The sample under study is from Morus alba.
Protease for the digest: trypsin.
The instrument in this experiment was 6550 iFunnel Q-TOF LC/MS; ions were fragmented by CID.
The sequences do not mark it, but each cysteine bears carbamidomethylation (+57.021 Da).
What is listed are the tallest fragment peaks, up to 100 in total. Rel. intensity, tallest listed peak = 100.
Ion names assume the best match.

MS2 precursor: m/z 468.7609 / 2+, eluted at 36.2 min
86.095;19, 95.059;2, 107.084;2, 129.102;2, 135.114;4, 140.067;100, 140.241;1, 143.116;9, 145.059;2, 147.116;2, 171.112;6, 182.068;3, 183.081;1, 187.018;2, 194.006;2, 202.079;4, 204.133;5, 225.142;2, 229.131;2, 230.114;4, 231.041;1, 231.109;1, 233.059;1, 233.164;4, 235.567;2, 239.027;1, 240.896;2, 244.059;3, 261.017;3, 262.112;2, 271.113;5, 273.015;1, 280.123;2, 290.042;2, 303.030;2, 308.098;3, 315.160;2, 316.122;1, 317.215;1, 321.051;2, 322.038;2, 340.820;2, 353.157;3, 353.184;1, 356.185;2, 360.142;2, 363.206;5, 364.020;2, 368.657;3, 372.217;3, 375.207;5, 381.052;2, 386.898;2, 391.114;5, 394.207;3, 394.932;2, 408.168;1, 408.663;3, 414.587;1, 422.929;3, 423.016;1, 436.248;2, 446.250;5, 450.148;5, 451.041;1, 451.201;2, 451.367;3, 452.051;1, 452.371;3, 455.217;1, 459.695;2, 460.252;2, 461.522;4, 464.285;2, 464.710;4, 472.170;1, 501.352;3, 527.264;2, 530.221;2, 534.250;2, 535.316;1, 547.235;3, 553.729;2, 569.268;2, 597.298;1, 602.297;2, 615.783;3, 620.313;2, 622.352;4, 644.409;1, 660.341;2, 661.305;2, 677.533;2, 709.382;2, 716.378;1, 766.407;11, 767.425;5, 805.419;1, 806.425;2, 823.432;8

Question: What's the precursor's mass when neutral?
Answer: Multiplying (m/z − 1.00728) by 2 gives a neutral mass of 935.507 Da.

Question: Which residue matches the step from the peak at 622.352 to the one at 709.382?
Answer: It works out to 87.030, which fits serine (S) (residue mass 87.032).

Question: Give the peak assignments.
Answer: imm(L/I) = 86.095, y1-H2O = 129.102, a2 = 143.116, y1 = 147.116, b2 = 171.112, y2 = 204.133, b4 = 315.160, y3 = 317.215, b6-H2O = 455.217, precursor-NH3++ = 460.252, y4 = 464.285, y5 = 535.316, b7-H2O = 602.297, b7 = 620.313, y6 = 622.352, y7 = 709.382, y8 = 766.407, y9-H2O = 805.419, y9 = 823.432

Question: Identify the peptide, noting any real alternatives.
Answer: LGGSSAFIGK, 0.90; LGGSSAFLGK, 0.10

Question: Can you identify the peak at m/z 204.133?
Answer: The identity of the m/z 204.133 peak is y2: the last 2 residues (GK), charge 1+.

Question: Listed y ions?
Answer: y1, y2, y3, y4, y5, y6, y7, y8 and y9.